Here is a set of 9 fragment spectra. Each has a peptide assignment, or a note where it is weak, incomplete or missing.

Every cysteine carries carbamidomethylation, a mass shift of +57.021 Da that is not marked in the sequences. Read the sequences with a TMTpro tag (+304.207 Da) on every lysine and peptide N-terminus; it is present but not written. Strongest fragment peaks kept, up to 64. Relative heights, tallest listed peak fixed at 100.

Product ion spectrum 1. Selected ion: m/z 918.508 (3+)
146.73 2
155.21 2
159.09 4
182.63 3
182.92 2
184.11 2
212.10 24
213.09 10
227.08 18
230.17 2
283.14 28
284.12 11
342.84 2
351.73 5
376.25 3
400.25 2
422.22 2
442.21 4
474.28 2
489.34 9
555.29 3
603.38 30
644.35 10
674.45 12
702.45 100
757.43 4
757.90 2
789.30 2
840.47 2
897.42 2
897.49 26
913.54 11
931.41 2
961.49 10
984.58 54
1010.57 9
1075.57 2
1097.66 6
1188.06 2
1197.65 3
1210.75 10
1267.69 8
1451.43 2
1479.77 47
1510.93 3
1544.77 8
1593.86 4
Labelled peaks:
  702.45 b4
  984.58 b7
  1479.77 y15-64
  603.38 b3
  283.14 internal PNA
  897.49 y10-64
  212.10 internal PN
  674.45 a4
  913.54 b6
  284.12 internal PDA
  644.35 y7
  213.09 internal PD
  961.49 y10
  1210.75 b9
  1010.57 y11-64
  489.34 b2
  1267.69 y13-64
  1097.66 b8
  159.09 immonium W
  757.43 y8
  376.25 b1
  184.11 internal PN-28
  840.47 y9-64
Candidates:
1) ALNVPNAILPDAWLGM(ox)LGGGQLGR (good)
PTMs: oxidation on M16 | Formula: C117[13C]7H202N32[15N]2O34S | Share of listed intensity explained: 85% | Observed mass: 2752.502 Da

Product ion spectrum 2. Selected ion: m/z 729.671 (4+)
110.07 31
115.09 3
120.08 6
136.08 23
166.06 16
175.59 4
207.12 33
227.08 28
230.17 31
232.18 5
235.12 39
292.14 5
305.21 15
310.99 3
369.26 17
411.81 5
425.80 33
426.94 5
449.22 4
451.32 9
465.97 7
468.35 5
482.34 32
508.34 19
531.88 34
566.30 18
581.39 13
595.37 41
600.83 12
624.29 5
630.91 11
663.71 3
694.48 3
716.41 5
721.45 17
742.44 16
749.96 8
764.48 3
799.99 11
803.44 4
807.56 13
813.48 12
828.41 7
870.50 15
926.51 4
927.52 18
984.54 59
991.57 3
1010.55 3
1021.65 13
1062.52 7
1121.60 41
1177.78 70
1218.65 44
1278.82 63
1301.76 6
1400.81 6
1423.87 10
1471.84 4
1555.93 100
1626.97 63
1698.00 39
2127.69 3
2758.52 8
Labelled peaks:
  1555.93 b9
  1177.78 b5
  1626.97 b10
  1278.82 b6
  984.54 y8
  1218.65 y10
  595.37 y3
  1121.60 y9
  1698.00 b11
  235.12 internal PH
  531.88 b4^2+
  207.12 internal PH-28
  425.80 b2^2+
  482.34 b3^2+
  110.07 immonium H
  136.08 immonium Y
  508.34 y2
  927.52 y7
  369.26 b1^2+
  721.45 b7^2+
  742.44 y4
  305.21 intact tag
  870.50 y6
  813.48 y5
  600.83 y10-18^2+
  630.91 b6-18^2+
  1423.87 b7-18
  451.32 y1
  749.96 b8^2+
  120.08 immonium F
  292.14 internal PHG
  803.44 b19^3+
  663.71 b14^3+
Candidates:
1) KIIVDTYGGAAPHGGGAFSGK (firm)
PTMs: only the fixed ones | Formula: C114[13C]21H214N28[15N]6O36 | Share of listed intensity explained: 79% | Observed mass: 2914.655 Da

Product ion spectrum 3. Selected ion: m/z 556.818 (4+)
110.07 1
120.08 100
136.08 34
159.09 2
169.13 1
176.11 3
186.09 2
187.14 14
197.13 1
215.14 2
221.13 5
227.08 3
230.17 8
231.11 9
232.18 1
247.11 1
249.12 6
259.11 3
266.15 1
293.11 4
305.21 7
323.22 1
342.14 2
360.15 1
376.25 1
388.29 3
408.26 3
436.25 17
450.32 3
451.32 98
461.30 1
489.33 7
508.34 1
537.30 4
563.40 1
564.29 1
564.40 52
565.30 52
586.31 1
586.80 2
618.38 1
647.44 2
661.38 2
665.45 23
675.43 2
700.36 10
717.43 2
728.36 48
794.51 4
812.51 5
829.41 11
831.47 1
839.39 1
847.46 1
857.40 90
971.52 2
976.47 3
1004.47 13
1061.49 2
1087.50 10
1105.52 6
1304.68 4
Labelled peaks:
  451.32 y1
  564.40 y2
  489.33 b2
  305.21 intact tag
  971.52 b7-18
  717.43 b4
  831.47 b5
  376.25 b1
Candidates:
1) ALPMNTGAEAVETAIK (fair)
2) ALPMNTGAEAVEATIK (speculative)
Observed mass: 2223.243 Da

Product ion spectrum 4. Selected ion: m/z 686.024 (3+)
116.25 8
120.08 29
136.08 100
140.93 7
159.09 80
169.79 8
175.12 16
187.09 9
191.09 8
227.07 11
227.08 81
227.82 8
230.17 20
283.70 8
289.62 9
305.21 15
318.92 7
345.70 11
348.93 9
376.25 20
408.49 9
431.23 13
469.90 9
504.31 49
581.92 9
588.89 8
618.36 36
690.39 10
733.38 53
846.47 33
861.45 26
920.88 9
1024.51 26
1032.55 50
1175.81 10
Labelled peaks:
  136.08 immonium Y
  159.09 immonium W
  733.38 y7
  1032.55 y9
  504.31 b3
  618.36 y6
  846.47 y8
  1024.51 b7
  861.45 b6
  376.25 b1
  175.12 y1
  305.21 intact tag
  690.39 b4
Candidates:
1) AAGWNGYWIDAASTLR (firm)
PTMs: only the fixed ones | Formula: C88[13C]7H139N23[15N]2O26 | Share of listed intensity explained: 63% | Observed mass: 2055.050 Da

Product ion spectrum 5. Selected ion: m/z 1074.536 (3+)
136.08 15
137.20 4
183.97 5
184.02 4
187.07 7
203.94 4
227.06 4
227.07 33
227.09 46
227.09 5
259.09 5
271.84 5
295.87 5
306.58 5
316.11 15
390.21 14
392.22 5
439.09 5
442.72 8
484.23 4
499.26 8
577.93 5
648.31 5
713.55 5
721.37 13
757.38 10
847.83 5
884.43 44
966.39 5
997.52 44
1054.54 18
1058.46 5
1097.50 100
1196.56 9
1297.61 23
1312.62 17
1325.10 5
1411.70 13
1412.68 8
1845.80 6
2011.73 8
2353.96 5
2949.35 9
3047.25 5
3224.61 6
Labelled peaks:
  1097.50 y9
  997.52 b6
  884.43 b5
  1297.61 y11
  1054.54 b7
  1312.62 b9
  316.11 internal AED
  136.08 immonium Y
  390.21 y3
  721.37 b4
  1196.56 y10
  187.07 internal GE
  259.09 internal EE
Candidates:
1) TAEDYLGEEVTEAVITVPAYFNDSQR (good)
PTMs: only the fixed ones | Formula: C136[13C]7H218N32[15N]2O50 | Share of listed intensity explained: 56% | Observed mass: 3220.586 Da

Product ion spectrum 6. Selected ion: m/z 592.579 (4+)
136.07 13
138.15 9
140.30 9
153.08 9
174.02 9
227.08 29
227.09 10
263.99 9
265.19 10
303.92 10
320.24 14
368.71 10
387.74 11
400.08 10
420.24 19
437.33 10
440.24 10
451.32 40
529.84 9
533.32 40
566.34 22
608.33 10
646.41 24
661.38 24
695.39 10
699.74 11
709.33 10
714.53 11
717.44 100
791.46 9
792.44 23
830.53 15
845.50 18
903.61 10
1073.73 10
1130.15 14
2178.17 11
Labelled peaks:
  717.44 b4
  451.32 y1
  533.32 b2
  646.41 b3
  792.44 y4
  566.34 y2
  420.24 b1
  830.53 b5
  440.24 y5^2+
  695.39 y3
Candidates:
1) DIIAILGMDELSPEDK (firm)
PTMs: only the fixed ones | Formula: C92[13C]14H177N19[15N]4O34S | Share of listed intensity explained: 49% | Observed mass: 2366.287 Da

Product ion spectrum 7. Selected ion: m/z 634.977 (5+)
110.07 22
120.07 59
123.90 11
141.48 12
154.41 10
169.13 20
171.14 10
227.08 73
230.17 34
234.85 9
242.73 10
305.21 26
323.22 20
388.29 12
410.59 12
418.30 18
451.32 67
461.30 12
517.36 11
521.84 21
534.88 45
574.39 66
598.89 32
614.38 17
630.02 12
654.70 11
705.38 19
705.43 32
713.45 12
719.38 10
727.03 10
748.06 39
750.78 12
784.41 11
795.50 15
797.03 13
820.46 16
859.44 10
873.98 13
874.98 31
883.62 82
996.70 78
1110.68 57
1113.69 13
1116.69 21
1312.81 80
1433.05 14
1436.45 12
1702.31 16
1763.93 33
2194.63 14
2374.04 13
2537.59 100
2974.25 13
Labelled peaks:
  883.62 y2
  996.70 y3
  451.32 y1
  574.39 b3
  705.43 b4
  598.89 y5^2+
  305.21 intact tag
  110.07 immonium H
  418.30 b1
  873.98 b15^2+
  517.36 b2
Candidates:
1) LVGMNPVVVHGGGPQIDEALKK (good)
PTMs: only the fixed ones | Formula: C124[13C]21H243N31[15N]6O38S | Share of listed intensity explained: 31% | Observed mass: 3169.849 Da

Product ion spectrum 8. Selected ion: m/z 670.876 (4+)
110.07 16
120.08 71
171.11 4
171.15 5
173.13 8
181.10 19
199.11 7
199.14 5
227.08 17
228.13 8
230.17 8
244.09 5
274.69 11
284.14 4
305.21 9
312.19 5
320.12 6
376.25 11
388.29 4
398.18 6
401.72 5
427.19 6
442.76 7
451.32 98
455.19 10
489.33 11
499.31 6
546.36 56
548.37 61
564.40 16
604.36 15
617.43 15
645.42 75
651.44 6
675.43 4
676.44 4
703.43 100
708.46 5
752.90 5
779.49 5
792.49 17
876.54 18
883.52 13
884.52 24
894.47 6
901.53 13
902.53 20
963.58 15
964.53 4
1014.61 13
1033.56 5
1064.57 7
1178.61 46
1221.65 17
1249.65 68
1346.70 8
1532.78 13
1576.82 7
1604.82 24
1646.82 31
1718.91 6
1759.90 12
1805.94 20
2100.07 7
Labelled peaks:
  451.32 y1
  645.42 b4
  120.08 immonium F
  546.36 b3
  1604.82 b13
  876.54 y6
  792.49 b5
  564.40 y2
  110.07 immonium H
  963.58 y7
  617.43 a4
  376.25 b1
  489.33 b2
  455.19 internal TTDH
  305.21 intact tag
  1576.82 a13
  651.44 y3
  320.12 internal FGD
  708.46 y4
  1033.56 b8-18
  779.49 y5
  964.53 b7
Candidates:
1) ALGVFGDSVTTDHISPAGSIK (firm)
PTMs: only the fixed ones | Formula: C107[13C]14H196N26[15N]4O37 | Share of listed intensity explained: 43% | Observed mass: 2679.475 Da

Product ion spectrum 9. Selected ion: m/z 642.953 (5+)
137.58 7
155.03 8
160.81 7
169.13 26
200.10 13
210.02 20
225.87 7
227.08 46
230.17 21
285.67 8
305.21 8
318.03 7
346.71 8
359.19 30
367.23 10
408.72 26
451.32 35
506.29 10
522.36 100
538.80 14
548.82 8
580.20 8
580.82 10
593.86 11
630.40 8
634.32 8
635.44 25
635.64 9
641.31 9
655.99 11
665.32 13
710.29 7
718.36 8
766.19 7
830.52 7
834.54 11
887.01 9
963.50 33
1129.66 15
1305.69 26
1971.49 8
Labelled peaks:
  522.36 y2
  451.32 y1
  963.50 b6
  359.19 b4^2+
  1305.69 b10
  408.72 b5^2+
  635.44 y3
  538.80 b7^2+
  200.10 internal AQ
  834.54 y5
  367.23 internal APVV
  305.21 intact tag
Candidates:
1) GSHMVFITAGM(ox)GGGTGTGAAPVVAQIAK (good)
PTMs: oxidation on M11 | Formula: C128[13C]14H234N34[15N]4O41S2 | Share of listed intensity explained: 50% | Observed mass: 3209.729 Da

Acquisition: The protease here was trypsin. Acquisition was done on Orbitrap Exploris 480. The peak lists were processed by MaxQuant, which moves fragments of known charge to their 1+ m/z.